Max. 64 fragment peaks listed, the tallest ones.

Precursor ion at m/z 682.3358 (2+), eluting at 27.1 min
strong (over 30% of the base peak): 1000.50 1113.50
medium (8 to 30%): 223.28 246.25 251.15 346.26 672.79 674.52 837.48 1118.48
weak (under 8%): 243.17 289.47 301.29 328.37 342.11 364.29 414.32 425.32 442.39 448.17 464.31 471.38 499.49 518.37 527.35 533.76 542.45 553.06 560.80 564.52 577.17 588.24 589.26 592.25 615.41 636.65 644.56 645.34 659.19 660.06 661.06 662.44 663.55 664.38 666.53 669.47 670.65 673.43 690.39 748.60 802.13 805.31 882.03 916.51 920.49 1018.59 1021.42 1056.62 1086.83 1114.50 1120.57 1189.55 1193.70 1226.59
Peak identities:
223.28 a2
246.25 y2
251.15 b2
346.26 b3-H2O
364.29 b3
499.49 a4
527.35 b4
577.17 y5
662.44 a5
674.52 y6
837.48 y7
916.51 b7
1000.50 y8
1113.50 y9
1114.50 y9 13C
1118.48 b9
1226.59 y10
Candidate: HIIYYPESDAR
Reliability: 0.99
Modifications: none
Residues whose order the peaks leave open: S8-D9, A10-R11

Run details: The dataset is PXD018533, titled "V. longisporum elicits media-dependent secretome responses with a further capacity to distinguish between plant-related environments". Sample organism: Verticillium longisporum. The sample was digested using trypsin. MS instrument: LTQ Orbitrap Velos | fragmentation: CID. Fragment masses are of low resolution, good to about 0.5 m/z.